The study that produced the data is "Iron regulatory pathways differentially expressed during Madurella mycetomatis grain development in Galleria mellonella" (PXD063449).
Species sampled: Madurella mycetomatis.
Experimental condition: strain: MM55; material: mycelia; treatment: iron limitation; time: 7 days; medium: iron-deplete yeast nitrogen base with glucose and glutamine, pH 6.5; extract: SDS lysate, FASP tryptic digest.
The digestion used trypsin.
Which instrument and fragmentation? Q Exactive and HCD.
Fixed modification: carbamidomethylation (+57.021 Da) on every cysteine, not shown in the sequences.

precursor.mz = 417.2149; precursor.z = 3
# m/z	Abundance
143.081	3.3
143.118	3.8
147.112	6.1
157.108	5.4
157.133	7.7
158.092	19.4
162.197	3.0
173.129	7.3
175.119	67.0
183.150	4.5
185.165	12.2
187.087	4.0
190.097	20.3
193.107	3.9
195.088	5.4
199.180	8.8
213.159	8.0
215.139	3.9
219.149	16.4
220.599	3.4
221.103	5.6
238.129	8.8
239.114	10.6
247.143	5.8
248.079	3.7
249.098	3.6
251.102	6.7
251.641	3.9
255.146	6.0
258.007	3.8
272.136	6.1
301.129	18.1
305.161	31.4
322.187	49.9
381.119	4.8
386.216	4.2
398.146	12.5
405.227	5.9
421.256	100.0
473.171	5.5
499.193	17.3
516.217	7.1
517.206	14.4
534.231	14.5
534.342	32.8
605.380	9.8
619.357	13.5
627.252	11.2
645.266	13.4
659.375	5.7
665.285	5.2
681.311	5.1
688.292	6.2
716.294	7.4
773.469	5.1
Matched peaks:
175.12 → y1 +R
322.19 → y2 +F
421.26 → y3 +V
534.34 → y4 +L
605.38 → y5 +A
517.21 → b4
645.27 → b5 +Q
716.29 → b6 +A
157.11 → y1-H2O
158.09 → y1-NH3
305.16 → y2-NH3
398.15 → b3-H2O
499.19 → b4-H2O
627.25 → b5-H2O
251.10 → a2
185.17 → LV-CO internal
213.16 → LV internal
219.15 → VF-CO internal
221.10 → HT-H2O internal
239.11 → HT internal
247.14 → VF internal
301.13 → YH internal
Proposed sequence: DYHTQALVFR, confident, 99%
Mods: none; Elemental formula: C57H84N16O16; Calculated monoisotopic mass: 1248.6251 Da; Backbone bonds with an ion: 6 of 9; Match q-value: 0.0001; From protein: nicotinate phosphoribosyltransferase (MMYC01_202914, A0A175WAF5); Neutral mass: 1248.623 Da; Residues the ladder does not order: D1-T4